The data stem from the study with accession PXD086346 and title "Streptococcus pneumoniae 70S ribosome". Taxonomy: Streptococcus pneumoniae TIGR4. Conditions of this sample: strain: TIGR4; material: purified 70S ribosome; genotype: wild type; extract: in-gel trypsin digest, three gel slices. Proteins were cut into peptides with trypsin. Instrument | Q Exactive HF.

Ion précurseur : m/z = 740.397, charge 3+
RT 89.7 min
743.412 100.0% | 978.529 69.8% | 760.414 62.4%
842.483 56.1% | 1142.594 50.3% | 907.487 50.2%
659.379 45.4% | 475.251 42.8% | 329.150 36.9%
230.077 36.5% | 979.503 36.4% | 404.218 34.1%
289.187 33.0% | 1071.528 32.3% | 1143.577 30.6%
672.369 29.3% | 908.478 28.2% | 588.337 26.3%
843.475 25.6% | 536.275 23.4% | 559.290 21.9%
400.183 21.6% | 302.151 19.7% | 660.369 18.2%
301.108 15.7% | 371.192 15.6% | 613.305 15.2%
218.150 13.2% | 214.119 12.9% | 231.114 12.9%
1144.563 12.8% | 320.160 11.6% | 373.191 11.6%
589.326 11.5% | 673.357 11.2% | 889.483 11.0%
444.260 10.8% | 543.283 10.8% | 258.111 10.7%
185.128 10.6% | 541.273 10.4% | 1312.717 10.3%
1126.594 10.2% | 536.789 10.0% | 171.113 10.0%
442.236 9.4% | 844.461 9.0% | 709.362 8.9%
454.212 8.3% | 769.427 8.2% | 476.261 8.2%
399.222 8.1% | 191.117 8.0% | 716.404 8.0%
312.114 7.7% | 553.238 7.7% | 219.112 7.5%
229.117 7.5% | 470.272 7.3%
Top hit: KMLADLAVNDAVAFTALADAAK
Estimated confidence: very strong, 99%
Explained intensity: 70% | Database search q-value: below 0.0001 | From protein: Large ribosomal subunit protein bL20 (rplT, P66112) | Protein positions: 93-114 | Species: Streptococcus pneumoniae | Measured neutral mass: 2218.169 Da | Order not shown by the fragments: K1-A4, N9-D10, A21-K22
Ions assigned: b_7 at 743.412, y_10 at 978.529, y_8 at 760.414, b_8 at 842.483, b_11 at 1142.594, y_9 at 907.487, y_7 at 659.379, y_5 at 475.251, internal ND at 230.077, y_4 at 404.218, y_3 at 289.187, b_6 at 672.369, b_18 2+ at 908.478, y_6 at 588.337, b_10 2+ at 536.275, b_5 at 559.290, internal AVND at 400.183, internal AFT-H2O at 302.151, internal ADLA at 371.192, y_2 at 218.150, b_4-NH3 2+ at 214.119, internal AFT at 320.160, y_9-H2O at 889.483, b_4 at 444.260, internal ADA at 258.111, internal LA at 185.128, b_5-H2O at 541.273, b_13 at 1312.717, internal AV at 171.113, internal DLAV at 399.222, internal AF-CO at 191.117, internal AF at 219.112, internal DL at 229.117